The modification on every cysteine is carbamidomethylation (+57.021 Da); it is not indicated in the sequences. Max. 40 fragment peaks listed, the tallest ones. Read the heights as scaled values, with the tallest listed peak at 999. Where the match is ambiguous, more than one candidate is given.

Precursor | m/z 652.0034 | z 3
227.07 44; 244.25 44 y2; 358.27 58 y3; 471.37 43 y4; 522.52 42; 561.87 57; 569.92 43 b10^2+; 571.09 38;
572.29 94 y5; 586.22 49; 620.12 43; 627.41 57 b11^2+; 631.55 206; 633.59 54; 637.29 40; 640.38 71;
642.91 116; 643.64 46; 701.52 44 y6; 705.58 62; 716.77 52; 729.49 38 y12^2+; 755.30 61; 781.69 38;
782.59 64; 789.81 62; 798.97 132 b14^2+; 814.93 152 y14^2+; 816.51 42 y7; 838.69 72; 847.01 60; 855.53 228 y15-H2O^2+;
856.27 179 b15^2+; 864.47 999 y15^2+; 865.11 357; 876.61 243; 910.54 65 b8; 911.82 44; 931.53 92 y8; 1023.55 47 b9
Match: IIVGNHEFIDDETLNPK
Reliability: 99%
Not ruled out: nothing close
Modifications: none
Chemical formula: C87H136N22O29
Error: +2.1 ppm
Stretches of unproven order: G4-N5, H6-F8, P16-K17

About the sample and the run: The study covers Acetobacterium wieringae and Anaerotignum neopropionicum DSM 3847. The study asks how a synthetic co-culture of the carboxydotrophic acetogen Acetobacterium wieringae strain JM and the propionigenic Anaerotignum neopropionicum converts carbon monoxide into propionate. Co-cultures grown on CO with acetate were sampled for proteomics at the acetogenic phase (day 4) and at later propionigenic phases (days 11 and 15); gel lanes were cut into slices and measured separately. Experimental condition: strain: Acetobacterium wieringae strain JM + Anaerotignum neopropionicum DSM 3847; material: cell pellet; treatment: carbon monoxide with 20 mM acetate; medium: basal medium with 1 mM formate, 0.1 g/L yeast extract, 20 mM acetate, CO/N2/CO2 (50:30:20) headspace; time: day 15; extract: SDS lysate, in-gel trypsin digest; fraction: gel slice 1. The digest was prepared with trypsin. Instrument = LTQ Orbitrap; fragmentation = CID. Fragment tolerance: 0.5 m/z.